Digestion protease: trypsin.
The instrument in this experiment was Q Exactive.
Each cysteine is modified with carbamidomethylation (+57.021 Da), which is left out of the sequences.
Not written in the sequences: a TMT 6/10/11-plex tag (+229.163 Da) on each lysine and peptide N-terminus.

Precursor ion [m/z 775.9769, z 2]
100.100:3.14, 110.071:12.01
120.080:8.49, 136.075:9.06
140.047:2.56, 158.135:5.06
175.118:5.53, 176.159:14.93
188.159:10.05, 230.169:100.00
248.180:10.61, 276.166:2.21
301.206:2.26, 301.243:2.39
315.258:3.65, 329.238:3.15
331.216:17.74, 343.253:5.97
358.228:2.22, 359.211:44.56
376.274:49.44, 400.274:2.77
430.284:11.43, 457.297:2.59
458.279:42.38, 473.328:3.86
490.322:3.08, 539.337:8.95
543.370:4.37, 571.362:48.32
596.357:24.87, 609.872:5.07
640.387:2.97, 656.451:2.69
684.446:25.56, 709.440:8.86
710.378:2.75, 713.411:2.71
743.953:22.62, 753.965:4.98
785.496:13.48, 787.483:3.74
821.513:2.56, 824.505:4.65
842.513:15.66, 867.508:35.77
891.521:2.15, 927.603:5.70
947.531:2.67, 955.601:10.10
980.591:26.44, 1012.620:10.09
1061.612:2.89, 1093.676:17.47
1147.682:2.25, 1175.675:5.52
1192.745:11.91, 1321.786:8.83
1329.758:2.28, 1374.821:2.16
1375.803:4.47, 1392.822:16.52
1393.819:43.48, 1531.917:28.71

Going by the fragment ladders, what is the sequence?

Precursor (2+) at m/z 775.9769: neutral mass 1549.939 Da.

In the y series, reading runs from the C-terminus and begins at water plus a proton (19.018):
y1 376.274: +357.256 = K(+229.16)
y2 539.337: +163.063 = Y
y3 596.357: +57.020 = G
y4 709.440: +113.083 = L/I
y6 867.508: +158.068 = a gap that may be A + S, or G + T (this step gives no order)
y7 980.591: +113.083 = L/I
y8 1093.676: +113.085 = L/I
y9 1192.745: +99.069 = V
The whole peptide (MH+) lies 358.20 above the last y ion, matching E with the terminal +229.16

b ladder, read from the N-terminal end, beginning with a proton (1.007):
b1 359.211: +358.204 = E with the terminal +229.16
b2 458.279: +99.068 = V
b3 571.362: +113.083 = L/I
b4 684.446: +113.084 = L/I
b5 785.496: +101.050 = T
b6 842.513: +57.017 = G
b7 955.601: +113.088 = L/I
b8 1012.620: +57.019 = G
b9 1175.675: +163.055 = Y
Gap between the last b ion and the whole peptide (MH+, less water): 357.26 = K(+229.16)

Match: EVLLTGLGYK, calculated mass 1549.949 Da. These steps cannot tell L from I.

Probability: 99%
Matched peaks: 376.274 (y1), 539.337 (y2), 596.357 (y3), 709.440 (y4), 867.508 (y6), 980.591 (y7), 1093.676 (y8), 1192.745 (y9), 359.211 (b1), 458.279 (b2), 571.362 (b3), 684.446 (b4), 785.496 (b5), 842.513 (b6), 955.601 (b7), 1012.620 (b8), 1175.675 (b9), 824.505 (b6-H2O), 331.216 (a1), 430.284 (a2), 543.370 (a3), 656.451 (a4), 927.603 (a7), 1147.682 (a9), 136.075 (imm(Y)), 230.169 (tag ion)